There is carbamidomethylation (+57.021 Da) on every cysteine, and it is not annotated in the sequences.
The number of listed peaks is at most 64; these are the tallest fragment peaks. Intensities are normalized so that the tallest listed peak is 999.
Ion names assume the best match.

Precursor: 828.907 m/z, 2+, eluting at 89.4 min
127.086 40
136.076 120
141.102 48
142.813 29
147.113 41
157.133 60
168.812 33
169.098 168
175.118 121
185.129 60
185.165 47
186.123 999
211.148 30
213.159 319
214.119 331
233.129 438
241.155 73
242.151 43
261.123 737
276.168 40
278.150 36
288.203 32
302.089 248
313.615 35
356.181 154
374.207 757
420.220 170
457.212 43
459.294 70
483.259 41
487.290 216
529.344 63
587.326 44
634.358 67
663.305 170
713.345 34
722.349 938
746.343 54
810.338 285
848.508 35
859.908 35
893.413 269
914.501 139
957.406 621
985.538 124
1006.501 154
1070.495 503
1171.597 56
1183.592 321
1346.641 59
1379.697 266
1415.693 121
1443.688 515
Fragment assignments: 175.118 = y1, 276.168 = y2, 420.220 = y4, 663.305 = y6, 810.338 = y7, 957.406 = y8, 1070.495 = y9, 1183.592 = y10, 1346.641 = y11, 1443.688 = y12, 722.349 = y12 2+, 214.119 = b2, 587.326 = b5, 746.343 = y7-CH4SO, 893.413 = y8-CH4SO, 1006.501 = y9-CH4SO, 1379.697 = y12-CH4SO, 713.345 = y12-H2O 2+, 457.212 = b4-NH3, 186.123 = a2, 233.129 = PY-CO internal, 261.123 = PY internal, 374.207 = PYL internal, 487.290 = PYLL internal, 634.358 = PYLLF internal, 136.076 = Imm-Y
Candidates:
* NVPYLLFM(ox)NEGSTR (confidence 99%)
Molecular formula: C73H113N19O23S; Calculated mass: 1655.7977 Da; Precursor neutral mass: 1655.799 Da; Stretches of unproven order: N1-V2, N9-E10, G11-S12

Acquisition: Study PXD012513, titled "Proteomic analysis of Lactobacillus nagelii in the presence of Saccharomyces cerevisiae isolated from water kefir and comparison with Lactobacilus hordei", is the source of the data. Experimental condition: organism: Liquorilactobacillus hordei; strain: TMW 1.1822; material: whole culture cells; treatment: none (single culture); time: 10 hour; medium: water kefir medium. Digestion of the proteins employed trypsin. Mass spectrometer Q Exactive HF, fragmentation HCD.